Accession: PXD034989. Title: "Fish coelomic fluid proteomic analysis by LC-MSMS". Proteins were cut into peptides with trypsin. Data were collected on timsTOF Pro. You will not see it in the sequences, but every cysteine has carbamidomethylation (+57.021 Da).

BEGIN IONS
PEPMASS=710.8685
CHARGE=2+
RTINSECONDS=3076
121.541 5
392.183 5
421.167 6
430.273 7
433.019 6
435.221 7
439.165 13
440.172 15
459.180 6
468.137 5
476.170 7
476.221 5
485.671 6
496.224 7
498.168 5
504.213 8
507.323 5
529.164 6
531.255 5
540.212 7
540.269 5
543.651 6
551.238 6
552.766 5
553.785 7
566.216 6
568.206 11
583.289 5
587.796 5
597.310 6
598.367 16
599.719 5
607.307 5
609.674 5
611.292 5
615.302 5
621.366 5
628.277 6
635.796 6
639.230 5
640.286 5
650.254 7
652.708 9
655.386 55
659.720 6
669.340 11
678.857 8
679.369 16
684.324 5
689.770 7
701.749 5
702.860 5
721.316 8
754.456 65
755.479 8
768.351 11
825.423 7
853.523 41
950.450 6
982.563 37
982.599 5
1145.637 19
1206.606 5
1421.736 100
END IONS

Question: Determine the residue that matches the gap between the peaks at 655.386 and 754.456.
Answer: Measured gap 99.070 versus residue mass 99.068: a match to valine (V).

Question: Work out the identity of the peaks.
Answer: 430.273: y4, 598.367: y6, 655.386: y7, 754.456: y8, 853.523: y9, 982.563: y10, 1145.637: y11, 439.165: b3, 568.206: b4, 650.254: b5-NH3, 540.212: a4, 392.183: int(YEV)

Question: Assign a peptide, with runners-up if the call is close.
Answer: M[Oxidation]QYEVVGPAALAR (99%)

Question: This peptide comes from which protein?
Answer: Hemoglobin beta embryonic-1.1 (LOC116059737, A0A8C9WXL1, Sander lucioperca), residues 63 to 75.

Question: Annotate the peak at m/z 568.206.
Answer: The signal at m/z 568.206 corresponds to b4, namely the first 4 residues (MQYE), charge 1+.

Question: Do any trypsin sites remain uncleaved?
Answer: No.

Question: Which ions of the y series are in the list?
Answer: y4, y6, y7, y8, y9, y10 and y11.